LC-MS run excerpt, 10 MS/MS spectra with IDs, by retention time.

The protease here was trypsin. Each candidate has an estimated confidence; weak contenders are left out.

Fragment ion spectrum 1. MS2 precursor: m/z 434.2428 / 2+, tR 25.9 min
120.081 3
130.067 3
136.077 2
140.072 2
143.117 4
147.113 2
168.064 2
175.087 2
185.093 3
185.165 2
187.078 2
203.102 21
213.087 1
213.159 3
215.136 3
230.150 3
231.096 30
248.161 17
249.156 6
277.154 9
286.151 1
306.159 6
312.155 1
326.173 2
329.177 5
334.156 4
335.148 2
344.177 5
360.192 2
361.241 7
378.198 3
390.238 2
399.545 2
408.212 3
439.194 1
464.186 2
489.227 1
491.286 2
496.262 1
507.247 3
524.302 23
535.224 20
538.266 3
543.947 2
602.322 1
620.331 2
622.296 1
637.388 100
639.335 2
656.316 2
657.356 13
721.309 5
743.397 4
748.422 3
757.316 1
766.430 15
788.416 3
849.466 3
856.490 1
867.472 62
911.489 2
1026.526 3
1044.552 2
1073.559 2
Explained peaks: 136.08 -> imm. Y; 147.11 -> y1; 203.10 -> a2; 213.09 -> b2-H2O; 215.14 -> int. IT; 230.15 -> y2-H2O; 231.10 -> b2; 248.16 -> y2; 249.16 -> int. LY-CO; 277.15 -> int. LY; 326.17 -> b3-H2O; 344.18 -> b3; 360.19 -> int. YIT-H2O; 361.24 -> y3; 378.20 -> int. YIT; 390.24 -> int. LYI; 489.23 -> b4-H2O; 491.29 -> int. LYIT; 507.25 -> b4; 524.30 -> y4; 602.32 -> b5-H2O; 620.33 -> b5; 637.39 -> y5; 748.42 -> y6-H2O; 766.43 -> y6; 867.47 -> precursor
First choice: TELYITK
Confidence in the match: high, 99%

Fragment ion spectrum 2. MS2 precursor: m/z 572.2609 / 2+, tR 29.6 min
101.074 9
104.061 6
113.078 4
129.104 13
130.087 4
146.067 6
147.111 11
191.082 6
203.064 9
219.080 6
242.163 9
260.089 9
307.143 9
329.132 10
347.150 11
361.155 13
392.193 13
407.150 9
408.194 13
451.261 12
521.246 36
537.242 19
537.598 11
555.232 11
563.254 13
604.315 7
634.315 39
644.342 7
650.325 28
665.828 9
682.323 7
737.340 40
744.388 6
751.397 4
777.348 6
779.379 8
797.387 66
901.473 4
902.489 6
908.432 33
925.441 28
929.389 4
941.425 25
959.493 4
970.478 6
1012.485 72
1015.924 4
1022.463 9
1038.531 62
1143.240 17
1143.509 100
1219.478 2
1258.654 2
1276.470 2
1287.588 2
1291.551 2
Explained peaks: 101.07 -> imm. Q; 129.10 -> y1-H2O; 130.09 -> y1-NH3; 147.11 -> y1; 191.08 -> a2; 219.08 -> b2; 329.13 -> b3-H2O; 347.15 -> b3; 392.19 -> y3; 521.25 -> y4; 563.25 -> precursor-H2O++; 634.32 -> y5; 779.38 -> y6-H2O; 797.39 -> y6; 908.43 -> y7-NH3; 925.44 -> y7; 1012.49 -> y8; 1143.51 -> precursor
First choice: MSQYLENMK
Confidence in the match: high, 99%

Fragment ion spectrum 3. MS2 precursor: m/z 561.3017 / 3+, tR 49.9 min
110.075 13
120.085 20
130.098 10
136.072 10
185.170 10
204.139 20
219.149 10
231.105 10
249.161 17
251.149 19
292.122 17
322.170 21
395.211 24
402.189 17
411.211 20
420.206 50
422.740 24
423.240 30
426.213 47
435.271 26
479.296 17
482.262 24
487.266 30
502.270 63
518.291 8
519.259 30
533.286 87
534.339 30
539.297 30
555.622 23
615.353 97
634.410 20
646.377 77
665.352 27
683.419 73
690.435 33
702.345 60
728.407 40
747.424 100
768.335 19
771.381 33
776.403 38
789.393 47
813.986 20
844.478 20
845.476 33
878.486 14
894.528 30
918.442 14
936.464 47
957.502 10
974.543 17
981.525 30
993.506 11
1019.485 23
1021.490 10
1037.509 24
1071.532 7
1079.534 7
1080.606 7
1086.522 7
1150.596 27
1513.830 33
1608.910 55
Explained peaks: 204.14 -> y2; 426.21 -> b4; 482.26 -> y9-NH3++; 519.26 -> b9++; 539.30 -> b5; 555.62 -> precursor-NH3+++; 771.38 -> b7-H2O; 789.39 -> b7; 918.44 -> b8-H2O; 936.46 -> b8; 1037.51 -> b9; 1150.60 -> b10
First choice: GRPDLYSFTLITNGK
Confidence in the match: high, 99%

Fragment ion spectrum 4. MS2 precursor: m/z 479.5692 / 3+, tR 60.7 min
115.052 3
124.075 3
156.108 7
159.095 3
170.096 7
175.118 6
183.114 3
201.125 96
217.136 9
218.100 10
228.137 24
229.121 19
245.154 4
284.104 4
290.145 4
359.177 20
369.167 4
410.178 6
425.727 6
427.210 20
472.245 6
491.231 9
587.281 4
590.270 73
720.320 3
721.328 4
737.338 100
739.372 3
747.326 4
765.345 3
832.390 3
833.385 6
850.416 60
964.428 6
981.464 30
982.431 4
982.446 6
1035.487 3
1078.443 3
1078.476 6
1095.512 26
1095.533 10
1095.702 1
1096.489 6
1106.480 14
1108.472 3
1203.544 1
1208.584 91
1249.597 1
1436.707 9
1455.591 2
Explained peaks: 175.12 -> y1; 201.13 -> a2; 228.14 -> int. IN; 229.12 -> b2; 290.15 -> y2; 359.18 -> int. INM; 369.17 -> y5++; 410.18 -> y3-NH3; 425.73 -> y6++; 427.21 -> y3; 491.23 -> y7++; 587.28 -> b5; 590.27 -> y4; 720.32 -> y5-NH3; 737.34 -> y5; 832.39 -> y6-H2O; 833.39 -> y6-NH3; 850.42 -> y6; 964.43 -> y7-NH3; 981.46 -> y7; 1078.48 -> y8-NH3; 1095.51 -> y8; 1208.58 -> y9; 1436.71 -> precursor
First choice: DIINMLFYHDR
Confidence in the match: high, 99%

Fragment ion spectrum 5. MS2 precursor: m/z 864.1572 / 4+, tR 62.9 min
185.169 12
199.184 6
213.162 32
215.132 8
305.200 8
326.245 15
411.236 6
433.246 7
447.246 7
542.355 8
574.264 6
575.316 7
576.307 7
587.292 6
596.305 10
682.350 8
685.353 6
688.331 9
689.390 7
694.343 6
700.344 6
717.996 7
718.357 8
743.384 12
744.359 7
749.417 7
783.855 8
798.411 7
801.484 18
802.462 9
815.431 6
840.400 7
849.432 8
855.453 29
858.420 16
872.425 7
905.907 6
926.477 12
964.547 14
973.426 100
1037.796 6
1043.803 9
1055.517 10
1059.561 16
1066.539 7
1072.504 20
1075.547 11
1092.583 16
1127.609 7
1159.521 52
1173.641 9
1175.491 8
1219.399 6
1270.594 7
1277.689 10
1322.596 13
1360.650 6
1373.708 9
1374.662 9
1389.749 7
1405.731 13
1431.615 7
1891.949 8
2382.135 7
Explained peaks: 185.17 -> a2; 213.16 -> b2; 326.25 -> b3; 433.25 -> y4; 596.31 -> y5; 743.38 -> y6; 815.43 -> b15-H2O++; 840.40 -> y7-H2O; 858.42 -> y7; 973.43 -> y8; 1072.50 -> y9; 1075.55 -> b20-NH3++; 1159.52 -> y10; 1175.49 -> y20++; 1270.59 -> y11-NH3; 1374.66 -> y12; 1431.62 -> y13; 1891.95 -> b17; 2382.14 -> b22
First choice: LVLPGGIDTHTHMQFPFMGSQSVDDFYQGTK
Confidence in the match: fairly high, 90%

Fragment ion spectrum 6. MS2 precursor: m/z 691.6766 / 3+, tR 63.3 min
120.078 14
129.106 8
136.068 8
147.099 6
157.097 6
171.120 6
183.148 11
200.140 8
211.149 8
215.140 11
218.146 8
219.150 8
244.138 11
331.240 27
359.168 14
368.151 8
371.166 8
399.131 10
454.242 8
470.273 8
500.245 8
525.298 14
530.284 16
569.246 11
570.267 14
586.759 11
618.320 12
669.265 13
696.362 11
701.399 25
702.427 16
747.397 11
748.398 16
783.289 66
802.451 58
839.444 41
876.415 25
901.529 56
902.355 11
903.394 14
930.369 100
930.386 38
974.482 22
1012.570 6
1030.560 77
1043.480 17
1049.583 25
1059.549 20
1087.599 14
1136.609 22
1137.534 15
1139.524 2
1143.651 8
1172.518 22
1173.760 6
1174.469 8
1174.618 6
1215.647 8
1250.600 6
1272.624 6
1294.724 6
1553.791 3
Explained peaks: 120.08 -> imm. F; 200.14 -> y2-H2O; 218.15 -> y2; 331.24 -> y3; 586.76 -> b10++; 669.27 -> b6; 701.40 -> y6; 783.29 -> b7; 802.45 -> y7; 901.53 -> y8; 902.36 -> a8; 930.37 -> b8; 1012.57 -> y9-H2O; 1030.56 -> y9; 1043.48 -> b9; 1143.65 -> y10; 1172.52 -> b10
First choice: HAWC[Carbamidomethyl]GGNFLEVTEQILAK
Confidence in the match: high, 99%

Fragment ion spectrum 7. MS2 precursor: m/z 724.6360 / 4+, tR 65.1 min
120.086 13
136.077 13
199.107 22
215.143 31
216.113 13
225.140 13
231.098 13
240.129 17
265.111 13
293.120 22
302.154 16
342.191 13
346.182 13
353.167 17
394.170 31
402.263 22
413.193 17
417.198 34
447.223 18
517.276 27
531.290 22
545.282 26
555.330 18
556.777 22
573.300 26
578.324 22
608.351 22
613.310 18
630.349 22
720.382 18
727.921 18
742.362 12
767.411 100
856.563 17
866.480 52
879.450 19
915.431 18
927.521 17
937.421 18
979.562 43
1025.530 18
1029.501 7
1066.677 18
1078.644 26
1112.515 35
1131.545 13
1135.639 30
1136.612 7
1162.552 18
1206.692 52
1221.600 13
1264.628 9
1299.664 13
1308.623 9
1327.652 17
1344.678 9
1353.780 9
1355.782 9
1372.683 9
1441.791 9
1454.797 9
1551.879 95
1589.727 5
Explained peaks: 199.11 -> int. TP; 215.14 -> a2; 447.22 -> int. TPTF; 517.28 -> y4; 531.29 -> y9-NH3++; 556.78 -> b10-H2O++; 573.30 -> int. PTFAGV; 578.32 -> b5-H2O; 613.31 -> y5-NH3; 630.35 -> y5; 720.38 -> precursor-NH3++++; 727.92 -> y13++; 767.41 -> y6; 866.48 -> y7; 915.43 -> b8; 979.56 -> y8; 1025.53 -> b9-H2O; 1078.64 -> y9; 1112.52 -> b10-H2O; 1135.64 -> y10; 1206.69 -> y11; 1327.65 -> b12-NH3; 1344.68 -> b12; 1353.78 -> y12; 1454.80 -> y13; 1551.88 -> y14
First choice: ELQKPDGFQSLTPTFAGVLVHIDNLR
Confidence in the match: fairly high, 90%

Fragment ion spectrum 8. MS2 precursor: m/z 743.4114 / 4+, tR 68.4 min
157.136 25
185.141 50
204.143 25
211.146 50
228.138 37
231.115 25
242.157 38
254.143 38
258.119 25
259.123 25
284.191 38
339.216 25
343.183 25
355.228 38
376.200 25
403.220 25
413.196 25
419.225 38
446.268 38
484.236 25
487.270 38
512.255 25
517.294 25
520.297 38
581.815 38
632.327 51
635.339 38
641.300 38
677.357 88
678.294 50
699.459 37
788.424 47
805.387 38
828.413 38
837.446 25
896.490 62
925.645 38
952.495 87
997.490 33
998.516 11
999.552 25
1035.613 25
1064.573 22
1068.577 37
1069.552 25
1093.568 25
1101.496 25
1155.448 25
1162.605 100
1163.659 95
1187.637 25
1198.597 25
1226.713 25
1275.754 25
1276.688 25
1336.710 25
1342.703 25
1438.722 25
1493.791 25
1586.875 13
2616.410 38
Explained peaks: 157.14 -> a2; 284.19 -> b3; 355.23 -> b4; 403.22 -> y8++; 419.23 -> int. VATF; 446.27 -> int. KFGL; 581.82 -> y11++; 677.36 -> y7; 788.42 -> y8-NH3; 896.49 -> y25+++; 952.50 -> y9; 999.55 -> y18++; 1069.55 -> b11-H2O; 1162.61 -> y11; 1187.64 -> b22-NH3++; 1198.60 -> b12-NH3; 1275.75 -> y12; 2616.41 -> y24
First choice: LAVATFAGIENKFGLYLPLFKPSASTSK
Confidence in the match: fairly high, 90%

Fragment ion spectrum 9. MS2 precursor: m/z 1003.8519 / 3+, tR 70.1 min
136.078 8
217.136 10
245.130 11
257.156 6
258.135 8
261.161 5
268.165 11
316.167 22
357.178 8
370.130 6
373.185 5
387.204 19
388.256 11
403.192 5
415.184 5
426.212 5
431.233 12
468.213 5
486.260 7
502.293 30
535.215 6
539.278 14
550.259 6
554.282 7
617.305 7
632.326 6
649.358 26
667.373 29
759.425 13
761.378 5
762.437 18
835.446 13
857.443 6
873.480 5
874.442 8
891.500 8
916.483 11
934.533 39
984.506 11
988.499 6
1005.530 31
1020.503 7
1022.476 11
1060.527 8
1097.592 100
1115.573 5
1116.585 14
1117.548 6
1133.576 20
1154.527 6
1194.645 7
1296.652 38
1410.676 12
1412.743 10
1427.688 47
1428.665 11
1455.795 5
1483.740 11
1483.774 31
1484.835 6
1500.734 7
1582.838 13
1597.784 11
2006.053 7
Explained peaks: 136.08 -> imm. Y; 217.14 -> int. PF-CO; 245.13 -> int. PF; 257.16 -> y2-H2O; 258.14 -> y2-NH3; 261.16 -> int. LF; 268.17 -> int. PAV; 316.17 -> int. PFA; 357.18 -> int. NEL; 373.19 -> int. AAVM; 387.20 -> int. PFAA; 388.26 -> y3; 486.26 -> int. PFAAV; 502.29 -> y4; 535.22 -> int. YQNE; 539.28 -> int. PEAQL; 554.28 -> b5; 617.31 -> int. PFAAVM; 632.33 -> y5-NH3; 649.36 -> y5; 667.37 -> b6; 762.44 -> y6; 835.45 -> b8; 857.44 -> b16++; 873.48 -> y7-H2O; 874.44 -> y7-NH3; 891.50 -> y7; 934.53 -> b9; 988.50 -> y8-NH3; 1005.53 -> y8; 1097.59 -> b10; 1115.57 -> y9-H2O; 1116.59 -> y9-NH3; 1133.58 -> y9; 1194.65 -> b11; 1296.65 -> y10; 1410.68 -> y11-NH3; 1412.74 -> b13; 1427.69 -> y11; 1455.80 -> a14; 1483.77 -> b14; 1582.84 -> b15; 1597.78 -> y13
First choice: KPEAQLPAVYPFAAVMYQNELFNLQK
Confidence in the match: high, 99%

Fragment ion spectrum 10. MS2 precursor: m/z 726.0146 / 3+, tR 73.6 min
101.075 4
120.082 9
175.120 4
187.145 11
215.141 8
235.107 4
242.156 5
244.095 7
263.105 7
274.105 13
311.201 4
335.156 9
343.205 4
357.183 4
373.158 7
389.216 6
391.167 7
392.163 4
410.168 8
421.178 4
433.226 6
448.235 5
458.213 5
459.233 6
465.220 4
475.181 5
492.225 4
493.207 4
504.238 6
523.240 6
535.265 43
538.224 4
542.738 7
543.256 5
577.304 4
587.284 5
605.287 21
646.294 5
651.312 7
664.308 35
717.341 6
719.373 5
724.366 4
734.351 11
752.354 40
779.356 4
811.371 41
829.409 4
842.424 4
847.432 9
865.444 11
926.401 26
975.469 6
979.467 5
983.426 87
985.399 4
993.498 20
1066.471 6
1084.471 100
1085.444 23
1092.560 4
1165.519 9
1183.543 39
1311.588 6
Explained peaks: 120.08 -> imm. F; 175.12 -> y1; 187.15 -> a2; 215.14 -> b2; 235.11 -> int. DF-CO; 244.10 -> int. QD; 263.11 -> int. DF; 274.11 -> int. TGD; 335.16 -> y2; 343.21 -> b3; 389.22 -> int. FLQ; 410.17 -> int. DFF; 448.24 -> y3; 458.21 -> b4; 492.23 -> y8++; 504.24 -> int. LQDF; 535.27 -> y4; 538.22 -> int. QDFF; 542.74 -> y9++; 577.30 -> a5; 587.28 -> b5-H2O; 605.29 -> b5; 646.29 -> y5-H2O; 664.31 -> y5; 724.37 -> a6; 734.35 -> b6-H2O; 752.35 -> b6; 811.37 -> y6; 847.43 -> b7-H2O; 865.44 -> b7; 926.40 -> y7; 975.47 -> b8-H2O; 983.43 -> y8; 993.50 -> b8; 1066.47 -> y9-H2O; 1084.47 -> y9; 1092.56 -> b9; 1165.52 -> y10-H2O; 1183.54 -> y10; 1311.59 -> y11
First choice: TLQDFFLQVTGDFESIC[Carbamidomethyl]R
Confidence in the match: high, 99%